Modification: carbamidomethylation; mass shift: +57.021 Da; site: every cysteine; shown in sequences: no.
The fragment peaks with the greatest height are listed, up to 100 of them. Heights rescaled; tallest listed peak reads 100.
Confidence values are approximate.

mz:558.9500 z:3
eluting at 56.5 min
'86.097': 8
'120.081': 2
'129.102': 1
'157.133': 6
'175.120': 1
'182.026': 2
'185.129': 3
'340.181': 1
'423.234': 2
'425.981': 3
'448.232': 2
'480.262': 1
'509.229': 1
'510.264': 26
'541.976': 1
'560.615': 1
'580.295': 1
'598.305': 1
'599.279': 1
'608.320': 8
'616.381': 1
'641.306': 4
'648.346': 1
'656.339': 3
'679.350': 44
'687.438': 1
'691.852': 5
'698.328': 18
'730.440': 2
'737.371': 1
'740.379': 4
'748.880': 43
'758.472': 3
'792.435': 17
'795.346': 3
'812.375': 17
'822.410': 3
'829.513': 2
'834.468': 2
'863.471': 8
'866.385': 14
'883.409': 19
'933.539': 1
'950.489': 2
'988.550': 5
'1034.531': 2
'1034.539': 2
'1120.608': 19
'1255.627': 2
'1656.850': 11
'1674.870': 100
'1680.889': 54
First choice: AVTHAQAIANGMSFTR
Certainty: confident
Other contenders: none in contention
Modified residues: none
Molecular formula: C71H115N23O22S
Monoisotopic mass: 1673.8308 Da
Protein match: Probable cytosol aminopeptidase (pepA, C3K6G5)
Position in protein: 171-186
Taxon: Pseudomonas fluorescens
Precursor neutral mass: 1673.828 Da
Residues whose order the peaks leave open: A1-A5, F14-T15
Annotated peaks:
175.120  y1 +R
423.234  y3 +FT
510.264  y4 +S
641.306  y5 +M
698.328  y6 +G
812.375  y7 +N
883.409  y8 +A
598.305  y11(2+) +QAI
480.262  b5
608.320  b6 +Q
679.350  b7 +A
340.181  b7(2+)
792.435  b8 +I
863.471  b9 +A
1034.539  b11 +NG
795.346  y7-NH3
866.385  y8-NH3
157.133  int(AI-CO)
185.129  int(AI)
86.097  immonium L/I
120.081  immonium F

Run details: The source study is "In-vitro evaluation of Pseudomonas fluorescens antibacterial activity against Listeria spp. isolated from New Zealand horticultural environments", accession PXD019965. Biological source: Pseudomonas fluorescens. The sample: material: cells; medium: BHI broth; time: 24 h growth; extract: whole-cell lysate, tryptic digest. Digested with trypsin. For these measurements the instrument was TripleTOF 6600.